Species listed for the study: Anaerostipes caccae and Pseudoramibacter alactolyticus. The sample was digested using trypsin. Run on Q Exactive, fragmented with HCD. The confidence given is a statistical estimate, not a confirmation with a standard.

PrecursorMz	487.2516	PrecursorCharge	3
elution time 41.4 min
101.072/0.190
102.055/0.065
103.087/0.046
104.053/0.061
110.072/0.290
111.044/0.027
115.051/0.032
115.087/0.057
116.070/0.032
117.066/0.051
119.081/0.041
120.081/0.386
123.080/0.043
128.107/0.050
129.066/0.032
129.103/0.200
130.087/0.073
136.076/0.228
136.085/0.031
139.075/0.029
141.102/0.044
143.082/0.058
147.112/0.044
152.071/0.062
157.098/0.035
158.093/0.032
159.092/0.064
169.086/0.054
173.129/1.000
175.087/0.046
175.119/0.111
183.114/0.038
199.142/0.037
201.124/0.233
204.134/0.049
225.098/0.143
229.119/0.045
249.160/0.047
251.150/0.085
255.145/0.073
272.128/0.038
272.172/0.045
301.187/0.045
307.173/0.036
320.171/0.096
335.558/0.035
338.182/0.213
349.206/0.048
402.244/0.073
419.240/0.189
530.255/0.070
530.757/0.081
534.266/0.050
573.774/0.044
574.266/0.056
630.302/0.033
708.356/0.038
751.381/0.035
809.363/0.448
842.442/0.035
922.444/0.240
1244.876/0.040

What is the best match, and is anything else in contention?
#1 SIISHLGSMDFPR | 0.99

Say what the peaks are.
173.13 -> a2, 809.36 -> y7, 120.08 -> Imm-F, 110.07 -> Imm-H, 922.44 -> y8, 201.12 -> b2, 338.18 -> internal ISH, 419.24 -> y3, 225.10 -> internal SH, 175.12 -> y1, 320.17 -> internal ISH-H2O, 251.15 -> internal HL, 530.76 -> y9²⁺ M+1, 255.15 -> y2-NH3, 530.26 -> y9²⁺, 104.05 -> Imm-M, 534.27 -> y4, 272.17 -> y2, 573.77 -> y10²⁺, 183.11 -> b2-H2O, 158.09 -> y1-NH3

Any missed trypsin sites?
There are none.

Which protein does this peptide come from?
Peptidyl-tRNA hydrolase (pth, B0MFR5, Anaerostipes caccae), residues 116 to 128.

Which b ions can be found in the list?
b2.